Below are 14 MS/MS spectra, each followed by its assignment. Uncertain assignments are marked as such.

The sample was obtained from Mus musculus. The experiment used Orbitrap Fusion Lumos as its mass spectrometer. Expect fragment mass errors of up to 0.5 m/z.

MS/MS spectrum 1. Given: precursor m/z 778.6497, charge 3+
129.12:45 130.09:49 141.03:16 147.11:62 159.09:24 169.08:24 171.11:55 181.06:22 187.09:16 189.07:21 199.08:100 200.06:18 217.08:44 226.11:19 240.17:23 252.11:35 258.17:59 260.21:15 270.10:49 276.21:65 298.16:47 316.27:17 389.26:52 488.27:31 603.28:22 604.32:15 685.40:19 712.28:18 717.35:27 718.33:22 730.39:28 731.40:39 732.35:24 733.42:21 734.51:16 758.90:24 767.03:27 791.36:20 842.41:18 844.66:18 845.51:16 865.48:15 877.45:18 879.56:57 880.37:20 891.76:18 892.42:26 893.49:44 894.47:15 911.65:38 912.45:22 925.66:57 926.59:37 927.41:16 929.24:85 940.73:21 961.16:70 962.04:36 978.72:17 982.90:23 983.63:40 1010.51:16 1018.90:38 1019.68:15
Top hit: ESVVS[Phospho]GDDRAEEDM[Oxidation]DDVLEK (prob. 99%)
Mods: phosphorylation on S5 and oxidation on M14
Mass error: +0.8 ppm
Protein's organism: Mus musculus
Measured neutral mass: 2332.927 Da
Fragment ions:
129.12 45 y1-H2O
130.09 49 n/a
141.03 16 n/a
147.11 62 y1
159.09 24 n/a
169.08 24 n/a
171.11 55 n/a
181.06 22 n/a
187.09 16 n/a
189.07 21 a2
199.08 100 b2-H2O
200.06 18 n/a
217.08 44 b2
226.11 19 n/a
240.17 23 n/a
252.11 35 n/a
258.17 59 n/a
260.21 15 n/a
270.10 49 n/a
276.21 65 y2
298.16 47 b3-H2O
316.27 17 b3
389.26 52 y3
488.27 31 y4
603.28 22 y5
604.32 15 n/a
685.40 19 n/a
712.28 18 n/a
717.35 27 n/a
718.33 22 y6
730.39 28 n/a
731.40 39 n/a
732.35 24 n/a
733.42 21 n/a
734.51 16 n/a
758.90 24 n/a
767.03 27 n/a
791.36 20 n/a
842.41 18 n/a
844.66 18 n/a
845.51 16 n/a
865.48 15 y7
877.45 18 n/a
879.56 57 n/a
880.37 20 n/a
891.76 18 n/a
892.42 26 n/a
893.49 44 n/a
894.47 15 n/a
911.65 38 n/a
912.45 22 n/a
925.66 57 n/a
926.59 37 n/a
927.41 16 n/a
929.24 85 n/a
940.73 21 n/a
961.16 70 n/a
962.04 36 n/a
978.72 17 n/a
982.90 23 n/a
983.63 40 n/a
1010.51 16 n/a
1018.90 38 n/a
1019.68 15 n/a

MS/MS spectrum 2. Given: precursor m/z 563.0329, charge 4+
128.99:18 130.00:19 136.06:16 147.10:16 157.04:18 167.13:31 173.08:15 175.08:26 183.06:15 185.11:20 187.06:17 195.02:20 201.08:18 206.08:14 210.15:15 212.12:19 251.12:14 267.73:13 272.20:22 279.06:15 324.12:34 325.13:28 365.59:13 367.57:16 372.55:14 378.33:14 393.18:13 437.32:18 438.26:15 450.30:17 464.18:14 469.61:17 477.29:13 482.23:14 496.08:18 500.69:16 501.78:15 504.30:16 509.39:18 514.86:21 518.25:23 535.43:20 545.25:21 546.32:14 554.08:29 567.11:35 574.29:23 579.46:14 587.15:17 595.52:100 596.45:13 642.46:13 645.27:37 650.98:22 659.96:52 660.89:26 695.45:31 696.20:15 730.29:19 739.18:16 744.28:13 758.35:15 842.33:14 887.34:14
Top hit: LPNLAS[Phospho]PSAEGPPRPSPGTAPR (prob. 75%) or LPNLASPS[Phospho]AEGPPRPSPGTAPR (prob. 25%)
These differ only in where the modification sits.
Protein's organism: Mus musculus
Measured neutral mass: 2248.102 Da
Fragment ions, assuming the first:
128.99 18 n/a
130.00 19 n/a
136.06 16 n/a
147.10 16 n/a
157.04 18 n/a
167.13 31 n/a
173.08 15 n/a
175.08 26 y1
183.06 15 a2
185.11 20 n/a
187.06 17 n/a
195.02 20 n/a
201.08 18 n/a
206.08 14 n/a
210.15 15 n/a
212.12 19 n/a
251.12 14 n/a
267.73 13 n/a
272.20 22 y2
279.06 15 n/a
324.12 34 n/a
325.13 28 n/a
365.59 13 n/a
367.57 16 n/a
372.55 14 n/a
378.33 14 n/a
393.18 13 n/a
437.32 18 n/a
438.26 15 n/a
450.30 17 n/a
464.18 14 n/a
469.61 17 n/a
477.29 13 n/a
482.23 14 n/a
496.08 18 n/a
500.69 16 n/a
501.78 15 n/a
504.30 16 n/a
509.39 18 b5
514.86 21 n/a
518.25 23 n/a
535.43 20 n/a
545.25 21 n/a
546.32 14 n/a
554.08 29 n/a
567.11 35 y11++
574.29 23 n/a
579.46 14 n/a
587.15 17 n/a
595.52 100 y12++
596.45 13 n/a
642.46 13 n/a
645.27 37 n/a
650.98 22 n/a
659.96 52 y13++
660.89 26 n/a
695.45 31 y14++
696.20 15 n/a
730.29 19 n/a
739.18 16 y15++
744.28 13 n/a
758.35 15 n/a
842.33 14 b8-H2O
887.34 14 n/a

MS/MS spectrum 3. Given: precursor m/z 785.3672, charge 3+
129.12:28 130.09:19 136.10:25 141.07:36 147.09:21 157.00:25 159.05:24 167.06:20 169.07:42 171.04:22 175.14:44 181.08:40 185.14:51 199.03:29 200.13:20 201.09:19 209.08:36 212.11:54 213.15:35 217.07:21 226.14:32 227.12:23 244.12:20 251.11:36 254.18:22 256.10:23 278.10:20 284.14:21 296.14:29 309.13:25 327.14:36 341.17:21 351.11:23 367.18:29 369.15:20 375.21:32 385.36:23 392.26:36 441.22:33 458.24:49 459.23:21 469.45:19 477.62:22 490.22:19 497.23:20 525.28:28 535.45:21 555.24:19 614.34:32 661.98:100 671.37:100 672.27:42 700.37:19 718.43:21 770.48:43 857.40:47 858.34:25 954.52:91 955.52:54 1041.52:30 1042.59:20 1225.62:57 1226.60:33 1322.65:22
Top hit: ESPAGT[Phospho]PNPTPPSSPSVGGVPWR (prob. 55%) or ESPAGTPNPT[Phospho]PPSSPSVGGVPWR (prob. 35%) or ES[Phospho]PAGTPNPTPPSSPSVGGVPWR (prob. 5%)
These differ only in where the modification sits.
Protein's organism: Mus musculus
Measured neutral mass: 2353.080 Da
Fragment ions, assuming the first:
129.12 28 n/a
130.09 19 n/a
136.10 25 n/a
141.07 36 n/a
147.09 21 n/a
157.00 25 n/a
159.05 24 immonium W
167.06 20 n/a
169.07 42 n/a
171.04 22 n/a
175.14 44 y1
181.08 40 y2++
185.14 51 n/a
199.03 29 b2-H2O
200.13 20 n/a
201.09 19 n/a
209.08 36 n/a
212.11 54 n/a
213.15 35 n/a
217.07 21 b2
226.14 32 n/a
227.12 23 n/a
244.12 20 n/a
251.11 36 n/a
254.18 22 n/a
256.10 23 n/a
278.10 20 n/a
284.14 21 n/a
296.14 29 b3-H2O
309.13 25 n/a
327.14 36 n/a
341.17 21 n/a
351.11 23 n/a
367.18 29 b4-H2O
369.15 20 n/a
375.21 32 n/a
385.36 23 n/a
392.26 36 n/a
441.22 33 y3-NH3
458.24 49 y3
459.23 21 y3 13C
469.45 19 n/a
477.62 22 n/a
490.22 19 n/a
497.23 20 n/a
525.28 28 b6-H3PO4
535.45 21 n/a
555.24 19 n/a
614.34 32 y5
661.98 100 y13++
671.37 100 y6
672.27 42 y6 13C
700.37 19 b15-H3PO4++
718.43 21 n/a
770.48 43 y7
857.40 47 y8
858.34 25 y8 13C
954.52 91 y9
955.52 54 y9 13C
1041.52 30 y10
1042.59 20 y10 13C
1225.62 57 y12
1226.60 33 y12 13C
1322.65 22 y13

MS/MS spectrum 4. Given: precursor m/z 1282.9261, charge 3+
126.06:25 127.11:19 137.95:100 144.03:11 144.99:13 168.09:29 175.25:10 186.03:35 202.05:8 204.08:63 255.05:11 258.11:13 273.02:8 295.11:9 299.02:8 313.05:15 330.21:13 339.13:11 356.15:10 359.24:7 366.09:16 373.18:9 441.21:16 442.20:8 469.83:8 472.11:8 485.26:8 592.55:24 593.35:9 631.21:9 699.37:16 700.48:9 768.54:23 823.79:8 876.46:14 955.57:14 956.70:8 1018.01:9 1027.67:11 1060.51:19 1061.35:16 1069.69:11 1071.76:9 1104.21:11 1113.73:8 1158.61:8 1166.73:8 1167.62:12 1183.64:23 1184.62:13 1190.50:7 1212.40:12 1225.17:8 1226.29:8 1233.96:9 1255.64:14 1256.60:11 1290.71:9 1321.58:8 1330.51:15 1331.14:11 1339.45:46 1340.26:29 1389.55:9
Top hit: no peptide assigned
Measured neutral mass: 3845.756 Da

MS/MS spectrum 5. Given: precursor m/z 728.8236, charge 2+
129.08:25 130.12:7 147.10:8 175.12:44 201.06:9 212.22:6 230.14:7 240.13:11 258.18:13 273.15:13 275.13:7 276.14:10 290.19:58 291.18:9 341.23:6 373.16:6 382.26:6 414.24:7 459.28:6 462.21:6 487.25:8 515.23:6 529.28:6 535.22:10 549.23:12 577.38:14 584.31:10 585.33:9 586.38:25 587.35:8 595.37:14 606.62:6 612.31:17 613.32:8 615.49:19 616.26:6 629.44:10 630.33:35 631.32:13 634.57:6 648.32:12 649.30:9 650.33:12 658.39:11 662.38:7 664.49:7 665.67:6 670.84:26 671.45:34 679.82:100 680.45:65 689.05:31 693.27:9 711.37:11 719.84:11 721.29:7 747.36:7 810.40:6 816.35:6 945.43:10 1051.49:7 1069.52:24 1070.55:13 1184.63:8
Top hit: EKRES[Phospho]VVSGDDR (prob. 98%)
Mods: phosphorylation on S5
Mass error: -2.0 ppm
Protein's organism: Mus musculus
Measured neutral mass: 1455.633 Da
Fragment ions:
129.08 25 n/a
130.12 7 n/a
147.10 8 n/a
175.12 44 y1
201.06 9 n/a
212.22 6 n/a
230.14 7 a2
240.13 11 b2-H2O
258.18 13 b2
273.15 13 y2-NH3
275.13 7 n/a
276.14 10 n/a
290.19 58 y2
291.18 9 n/a
341.23 6 n/a
373.16 6 n/a
382.26 6 n/a
414.24 7 b3
459.28 6 n/a
462.21 6 y4
487.25 8 n/a
515.23 6 a4
529.28 6 n/a
535.22 10 n/a
549.23 12 y5
577.38 14 n/a
584.31 10 b10++
585.33 9 n/a
586.38 25 n/a
587.35 8 n/a
595.37 14 n/a
606.62 6 n/a
612.31 17 b5-H3PO4
613.32 8 b5-H3PO4 13C
615.49 19 y11-H3PO4++
616.26 6 n/a
629.44 10 n/a
630.33 35 y6-H2O
631.32 13 n/a
634.57 6 n/a
648.32 12 y6
649.30 9 n/a
650.33 12 n/a
658.39 11 n/a
662.38 7 n/a
664.49 7 y11++
665.67 6 n/a
670.84 26 n/a
671.45 34 n/a
679.82 100 precursor-H3PO4++
680.45 65 n/a
689.05 31 n/a
693.27 9 b5-NH3
711.37 11 b6-H3PO4
719.84 11 precursor-H2O++
721.29 7 n/a
747.36 7 y7
810.40 6 b7-H3PO4
816.35 6 y8-H3PO4
945.43 10 y9-H3PO4
1051.49 7 n/a
1069.52 24 b10-H3PO4
1070.55 13 b10-H3PO4 13C
1184.63 8 b11-H3PO4

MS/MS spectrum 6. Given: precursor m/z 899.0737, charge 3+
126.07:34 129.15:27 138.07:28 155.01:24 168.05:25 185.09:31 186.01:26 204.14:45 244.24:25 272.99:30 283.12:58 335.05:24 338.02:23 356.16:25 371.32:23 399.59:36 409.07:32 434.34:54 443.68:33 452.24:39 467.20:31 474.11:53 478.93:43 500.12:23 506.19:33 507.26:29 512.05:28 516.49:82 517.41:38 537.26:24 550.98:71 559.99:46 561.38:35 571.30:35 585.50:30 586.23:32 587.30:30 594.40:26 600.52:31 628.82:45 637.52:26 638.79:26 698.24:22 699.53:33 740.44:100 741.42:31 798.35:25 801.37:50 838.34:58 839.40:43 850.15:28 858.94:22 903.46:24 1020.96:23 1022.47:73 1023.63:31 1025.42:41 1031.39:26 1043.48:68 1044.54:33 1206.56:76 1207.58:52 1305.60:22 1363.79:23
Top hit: GAHAHSGPTSAGSSSVPSPGQPGS[Phospho]PSVSK (prob. 90%)
Mods: phosphorylation on S24
Mass error: -1.6 ppm
Protein's organism: Mus musculus
Measured neutral mass: 2694.199 Da
Fragment ions:
126.07 34 n/a
129.15 27 b2
138.07 28 n/a
155.01 24 n/a
168.05 25 n/a
185.09 31 n/a
186.01 26 n/a
204.14 45 n/a
244.24 25 n/a
272.99 30 n/a
283.12 58 n/a
335.05 24 n/a
338.02 23 n/a
356.16 25 n/a
371.32 23 n/a
399.59 36 n/a
409.07 32 b9++
434.34 54 n/a
443.68 33 n/a
452.24 39 b10++
467.20 31 n/a
474.11 53 b5
478.93 43 n/a
500.12 23 n/a
506.19 33 n/a
507.26 29 n/a
512.05 28 n/a
516.49 82 b12++
517.41 38 n/a
537.26 24 n/a
550.98 71 n/a
559.99 46 b13++
561.38 35 b6
571.30 35 n/a
585.50 30 n/a
586.23 32 n/a
587.30 30 n/a
594.40 26 b14-H2O++
600.52 31 n/a
628.82 45 n/a
637.52 26 n/a
638.79 26 n/a
698.24 22 n/a
699.53 33 n/a
740.44 100 y8-H3PO4 or y16-H3PO4++
741.42 31 n/a
798.35 25 b9-H2O
801.37 50 n/a
838.34 58 y8
839.40 43 n/a
850.15 28 n/a
858.94 22 n/a
903.46 24 b10
1020.96 23 n/a
1022.47 73 y11-H3PO4
1023.63 31 n/a
1025.42 41 n/a
1031.39 26 b12
1043.48 68 n/a
1044.54 33 n/a
1206.56 76 n/a
1207.58 52 n/a
1305.60 22 y14-H3PO4
1363.79 23 n/a

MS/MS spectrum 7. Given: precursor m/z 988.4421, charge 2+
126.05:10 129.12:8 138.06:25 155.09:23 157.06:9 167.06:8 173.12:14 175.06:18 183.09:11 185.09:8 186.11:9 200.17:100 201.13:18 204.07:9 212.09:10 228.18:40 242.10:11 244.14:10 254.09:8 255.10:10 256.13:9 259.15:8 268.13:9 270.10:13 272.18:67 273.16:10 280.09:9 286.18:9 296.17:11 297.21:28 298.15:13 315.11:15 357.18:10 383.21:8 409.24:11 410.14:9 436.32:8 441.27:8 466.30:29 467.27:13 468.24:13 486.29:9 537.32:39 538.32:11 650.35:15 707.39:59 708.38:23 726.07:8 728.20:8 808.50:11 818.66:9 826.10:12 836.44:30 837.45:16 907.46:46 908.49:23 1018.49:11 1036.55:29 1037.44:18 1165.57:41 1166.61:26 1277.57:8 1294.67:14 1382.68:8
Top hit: NISLSS[Phospho]EEEAEGLAGHPR (prob. 90%) or NISLS[Phospho]SEEEAEGLAGHPR (prob. 5%)
These differ only in where the modification sits.
Mods: phosphorylation on S6
Mass error: +0.6 ppm
Protein's organism: Mus musculus
Measured neutral mass: 1974.870 Da
Fragment ions, assuming the first:
126.05 10 n/a
129.12 8 n/a
138.06 25 n/a
155.09 23 n/a
157.06 9 y1-H2O
167.06 8 n/a
173.12 14 n/a
175.06 18 y1
183.09 11 n/a
185.09 8 n/a
186.11 9 n/a
200.17 100 a2
201.13 18 n/a
204.07 9 n/a
212.09 10 n/a
228.18 40 b2
242.10 11 n/a
244.14 10 n/a
254.09 8 y2-H2O
255.10 10 y2-NH3
256.13 9 n/a
259.15 8 n/a
268.13 9 n/a
270.10 13 n/a
272.18 67 y2
273.16 10 n/a
280.09 9 n/a
286.18 9 n/a
296.17 11 n/a
297.21 28 b3-H2O
298.15 13 n/a
315.11 15 b3
357.18 10 n/a
383.21 8 n/a
409.24 11 y3
410.14 9 n/a
436.32 8 n/a
441.27 8 n/a
466.30 29 y4
467.27 13 n/a
468.24 13 n/a
486.29 9 n/a
537.32 39 y5
538.32 11 y5 13C
650.35 15 y6
707.39 59 y7
708.38 23 y7 13C
726.07 8 y14-H3PO4++
728.20 8 n/a
808.50 11 n/a
818.66 9 n/a
826.10 12 y16-H3PO4++
836.44 30 y8
837.45 16 y8 13C
907.46 46 y9
908.49 23 y9 13C
1018.49 11 y10-H2O
1036.55 29 y10
1037.44 18 y10 13C
1165.57 41 y11
1166.61 26 y11 13C
1277.57 8 y12-NH3
1294.67 14 y12
1382.68 8 n/a

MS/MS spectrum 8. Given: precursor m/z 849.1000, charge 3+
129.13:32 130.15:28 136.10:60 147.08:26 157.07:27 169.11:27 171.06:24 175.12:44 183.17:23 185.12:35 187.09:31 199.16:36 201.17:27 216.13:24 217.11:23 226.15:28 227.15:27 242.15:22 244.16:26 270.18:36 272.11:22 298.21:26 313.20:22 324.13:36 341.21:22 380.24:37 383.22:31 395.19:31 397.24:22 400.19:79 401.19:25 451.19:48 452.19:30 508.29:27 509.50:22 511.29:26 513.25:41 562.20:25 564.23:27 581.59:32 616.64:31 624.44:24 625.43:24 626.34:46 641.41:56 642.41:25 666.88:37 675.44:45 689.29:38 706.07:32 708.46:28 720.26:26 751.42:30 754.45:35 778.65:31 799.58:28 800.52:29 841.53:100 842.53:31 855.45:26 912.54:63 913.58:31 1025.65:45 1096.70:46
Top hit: no reliable match
Measured neutral mass: 2544.278 Da

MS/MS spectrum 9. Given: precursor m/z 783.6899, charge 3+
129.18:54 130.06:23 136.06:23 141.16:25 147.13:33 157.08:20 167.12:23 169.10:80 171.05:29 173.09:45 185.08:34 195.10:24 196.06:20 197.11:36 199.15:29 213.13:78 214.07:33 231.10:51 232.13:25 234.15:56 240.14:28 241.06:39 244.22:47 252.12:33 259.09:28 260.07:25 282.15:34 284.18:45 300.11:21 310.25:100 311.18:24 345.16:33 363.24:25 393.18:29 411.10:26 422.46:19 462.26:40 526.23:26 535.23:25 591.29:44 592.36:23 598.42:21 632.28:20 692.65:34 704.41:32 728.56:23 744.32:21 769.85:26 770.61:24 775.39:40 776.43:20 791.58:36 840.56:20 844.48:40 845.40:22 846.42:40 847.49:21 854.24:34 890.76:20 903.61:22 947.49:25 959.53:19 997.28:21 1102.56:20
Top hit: EESTGPS[Phospho]PTHTGELAAIEVESK (prob. 65%) or EES[Phospho]TGPSPTHTGELAAIEVESK (prob. 15%) or EEST[Phospho]GPSPTHTGELAAIEVESK (prob. 10%)
These differ only in where the modification sits.
Protein's organism: Mus musculus
Measured neutral mass: 2348.048 Da
Fragment ions, assuming the first:
129.18 54 y1-H2O
130.06 23 n/a
136.06 23 n/a
141.16 25 n/a
147.13 33 y1
157.08 20 n/a
167.12 23 n/a
169.10 80 n/a
171.05 29 n/a
173.09 45 n/a
185.08 34 n/a
195.10 24 n/a
196.06 20 n/a
197.11 36 n/a
199.15 29 n/a
213.13 78 n/a
214.07 33 n/a
231.10 51 a2
232.13 25 n/a
234.15 56 y2
240.14 28 n/a
241.06 39 b2-H2O
244.22 47 n/a
252.12 33 n/a
259.09 28 b2
260.07 25 n/a
282.15 34 n/a
284.18 45 n/a
300.11 21 n/a
310.25 100 n/a
311.18 24 n/a
345.16 33 n/a
363.24 25 y3
393.18 29 n/a
411.10 26 n/a
422.46 19 n/a
462.26 40 y4
526.23 26 n/a
535.23 25 n/a
591.29 44 y5
592.36 23 y5 13C
598.42 21 n/a
632.28 20 n/a
692.65 34 y13++
704.41 32 y6
728.56 23 n/a
744.32 21 n/a
769.85 26 n/a
770.61 24 n/a
775.39 40 y7
776.43 20 y7 13C
791.58 36 y15++
840.56 20 n/a
844.48 40 n/a
845.40 22 n/a
846.42 40 y8
847.49 21 y8 13C
854.24 34 n/a
890.76 20 n/a
903.61 22 n/a
947.49 25 n/a
959.53 19 y9
997.28 21 y20-H3PO4++
1102.56 20 n/a

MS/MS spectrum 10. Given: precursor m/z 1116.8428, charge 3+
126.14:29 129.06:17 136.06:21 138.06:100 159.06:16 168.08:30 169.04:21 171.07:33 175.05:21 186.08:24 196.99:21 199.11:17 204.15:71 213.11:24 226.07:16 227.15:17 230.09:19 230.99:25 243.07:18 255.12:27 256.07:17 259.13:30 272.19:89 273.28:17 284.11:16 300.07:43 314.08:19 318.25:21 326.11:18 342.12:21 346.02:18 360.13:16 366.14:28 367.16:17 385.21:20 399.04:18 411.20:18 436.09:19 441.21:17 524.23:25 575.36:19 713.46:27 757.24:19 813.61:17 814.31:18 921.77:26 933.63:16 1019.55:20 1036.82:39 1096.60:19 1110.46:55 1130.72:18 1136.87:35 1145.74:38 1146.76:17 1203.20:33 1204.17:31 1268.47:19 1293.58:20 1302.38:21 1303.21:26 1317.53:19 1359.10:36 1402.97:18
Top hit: unknown
Measured neutral mass: 3347.507 Da

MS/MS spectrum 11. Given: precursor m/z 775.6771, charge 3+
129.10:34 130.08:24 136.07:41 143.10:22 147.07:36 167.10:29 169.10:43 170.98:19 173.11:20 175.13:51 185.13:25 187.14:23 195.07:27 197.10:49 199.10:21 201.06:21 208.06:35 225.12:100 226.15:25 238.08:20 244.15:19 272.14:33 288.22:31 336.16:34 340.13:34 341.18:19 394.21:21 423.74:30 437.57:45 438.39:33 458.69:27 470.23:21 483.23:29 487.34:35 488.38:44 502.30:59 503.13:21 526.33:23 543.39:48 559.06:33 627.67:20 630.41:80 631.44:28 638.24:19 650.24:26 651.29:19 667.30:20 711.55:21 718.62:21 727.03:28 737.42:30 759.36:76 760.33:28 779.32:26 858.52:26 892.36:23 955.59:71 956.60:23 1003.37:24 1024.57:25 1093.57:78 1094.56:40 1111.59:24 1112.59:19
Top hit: SHDFYSHELSS[Phospho]PVESPASLR (prob. 90%) or SHDFYSHELS[Phospho]SPVESPASLR (prob. 10%)
These differ only in where the modification sits.
Mods: phosphorylation on S11
Mass error: -0.7 ppm
Protein's organism: Mus musculus
Measured neutral mass: 2324.009 Da
Fragment ions, assuming the first:
129.10 34 n/a
130.08 24 n/a
136.07 41 immonium Y
143.10 22 n/a
147.07 36 n/a
167.10 29 n/a
169.10 43 n/a
170.98 19 n/a
173.11 20 n/a
175.13 51 y1
185.13 25 n/a
187.14 23 n/a
195.07 27 n/a
197.10 49 a2
199.10 21 n/a
201.06 21 n/a
208.06 35 n/a
225.12 100 b2
226.15 25 n/a
238.08 20 n/a
244.15 19 b4++
272.14 33 n/a
288.22 31 y2
336.16 34 n/a
340.13 34 b3
341.18 19 n/a
394.21 21 n/a
423.74 30 n/a
437.57 45 n/a
438.39 33 n/a
458.69 27 n/a
470.23 21 n/a
483.23 29 n/a
487.34 35 b4
488.38 44 n/a
502.30 59 b8++
503.13 21 n/a
526.33 23 y5-NH3
543.39 48 y5
559.06 33 b9++
627.67 20 n/a
630.41 80 y6
631.44 28 y6 13C
638.24 19 n/a
650.24 26 b5
651.29 19 n/a
667.30 20 n/a
711.55 21 n/a
718.62 21 n/a
727.03 28 n/a
737.42 30 b6
759.36 76 y7
760.33 28 y7 13C
779.32 26 n/a
858.52 26 y8
892.36 23 n/a
955.59 71 y9
956.60 23 y9 13C
1003.37 24 b8
1024.57 25 y10-H3PO4
1093.57 78 n/a
1094.56 40 n/a
1111.59 24 y11-H3PO4
1112.59 19 y11-H3PO4 13C

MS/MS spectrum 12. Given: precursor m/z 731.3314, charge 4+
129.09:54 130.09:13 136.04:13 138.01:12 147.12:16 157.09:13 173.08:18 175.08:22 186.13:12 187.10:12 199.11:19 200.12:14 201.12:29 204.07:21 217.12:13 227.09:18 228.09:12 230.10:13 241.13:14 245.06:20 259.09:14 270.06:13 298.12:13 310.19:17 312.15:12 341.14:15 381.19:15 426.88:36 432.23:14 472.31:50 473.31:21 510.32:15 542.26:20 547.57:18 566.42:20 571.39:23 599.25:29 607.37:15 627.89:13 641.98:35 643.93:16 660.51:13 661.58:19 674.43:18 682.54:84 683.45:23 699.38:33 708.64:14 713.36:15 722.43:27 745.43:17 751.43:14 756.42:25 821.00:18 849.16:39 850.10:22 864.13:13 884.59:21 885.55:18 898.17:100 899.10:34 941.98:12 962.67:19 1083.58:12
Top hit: no confident match
Measured neutral mass: 2921.296 Da

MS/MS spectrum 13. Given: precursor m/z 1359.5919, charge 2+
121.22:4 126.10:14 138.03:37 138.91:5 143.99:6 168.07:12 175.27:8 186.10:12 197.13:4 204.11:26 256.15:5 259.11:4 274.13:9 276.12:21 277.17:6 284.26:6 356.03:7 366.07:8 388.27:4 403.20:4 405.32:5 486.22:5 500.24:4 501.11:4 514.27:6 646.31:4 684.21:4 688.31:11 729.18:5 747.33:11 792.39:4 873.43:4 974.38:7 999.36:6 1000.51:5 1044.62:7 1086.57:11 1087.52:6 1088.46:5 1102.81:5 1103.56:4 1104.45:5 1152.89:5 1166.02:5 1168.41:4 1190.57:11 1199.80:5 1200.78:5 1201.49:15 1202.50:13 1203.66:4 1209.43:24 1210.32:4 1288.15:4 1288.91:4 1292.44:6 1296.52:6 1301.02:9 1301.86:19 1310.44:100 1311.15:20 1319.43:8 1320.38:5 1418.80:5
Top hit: no confident match
Measured neutral mass: 2717.169 Da

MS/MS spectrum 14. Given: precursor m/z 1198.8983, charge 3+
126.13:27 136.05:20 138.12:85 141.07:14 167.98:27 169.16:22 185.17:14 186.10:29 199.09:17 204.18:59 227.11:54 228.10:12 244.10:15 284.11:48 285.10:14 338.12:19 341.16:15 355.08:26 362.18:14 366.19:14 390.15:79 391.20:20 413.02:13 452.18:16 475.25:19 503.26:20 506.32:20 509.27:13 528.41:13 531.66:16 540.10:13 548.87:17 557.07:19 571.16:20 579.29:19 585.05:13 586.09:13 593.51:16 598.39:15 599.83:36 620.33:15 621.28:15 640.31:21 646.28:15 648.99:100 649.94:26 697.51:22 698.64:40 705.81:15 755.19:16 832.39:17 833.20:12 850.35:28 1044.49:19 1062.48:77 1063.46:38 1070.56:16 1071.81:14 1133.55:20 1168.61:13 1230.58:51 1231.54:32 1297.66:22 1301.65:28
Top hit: no reliable match
Measured neutral mass: 3593.673 Da